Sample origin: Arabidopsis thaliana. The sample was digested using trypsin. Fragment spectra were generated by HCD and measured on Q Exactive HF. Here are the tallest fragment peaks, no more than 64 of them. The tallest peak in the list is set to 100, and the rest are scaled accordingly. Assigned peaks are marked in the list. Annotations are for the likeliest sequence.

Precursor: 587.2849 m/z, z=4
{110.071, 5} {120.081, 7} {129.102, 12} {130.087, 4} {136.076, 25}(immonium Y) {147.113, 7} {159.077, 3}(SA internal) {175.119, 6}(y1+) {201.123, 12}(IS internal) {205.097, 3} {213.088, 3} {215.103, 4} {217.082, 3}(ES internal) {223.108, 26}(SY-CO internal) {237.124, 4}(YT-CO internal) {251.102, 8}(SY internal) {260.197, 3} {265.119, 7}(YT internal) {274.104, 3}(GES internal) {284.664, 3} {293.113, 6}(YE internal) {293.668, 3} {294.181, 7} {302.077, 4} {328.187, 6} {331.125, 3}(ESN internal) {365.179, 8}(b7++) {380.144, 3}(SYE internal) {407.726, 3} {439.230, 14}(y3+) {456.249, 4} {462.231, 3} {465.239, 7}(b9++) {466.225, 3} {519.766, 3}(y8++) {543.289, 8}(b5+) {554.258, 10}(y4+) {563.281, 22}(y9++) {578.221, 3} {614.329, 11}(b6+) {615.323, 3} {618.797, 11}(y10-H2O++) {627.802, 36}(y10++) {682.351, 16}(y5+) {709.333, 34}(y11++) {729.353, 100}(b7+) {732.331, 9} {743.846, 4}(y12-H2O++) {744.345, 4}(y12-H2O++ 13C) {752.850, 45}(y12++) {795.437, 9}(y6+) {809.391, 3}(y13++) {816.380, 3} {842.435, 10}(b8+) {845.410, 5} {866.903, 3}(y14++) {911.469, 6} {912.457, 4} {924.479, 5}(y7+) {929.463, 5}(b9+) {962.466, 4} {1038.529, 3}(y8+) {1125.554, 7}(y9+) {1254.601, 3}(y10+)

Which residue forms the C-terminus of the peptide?
Arginine (R)

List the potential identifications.
LRGESADISYESNEIKDYTR 99%

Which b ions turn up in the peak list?
b5, b6, b7, b8 and b9.

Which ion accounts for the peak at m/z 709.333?
At m/z 709.333 the ion is y11++, which denotes the last 11 residues (YESNEIKDYTR), charge 2+.

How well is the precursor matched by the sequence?
The deviation from the calculated m/z of 587.2857 is -1.3 ppm.

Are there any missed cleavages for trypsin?
Yes, 2: after R2 and K16.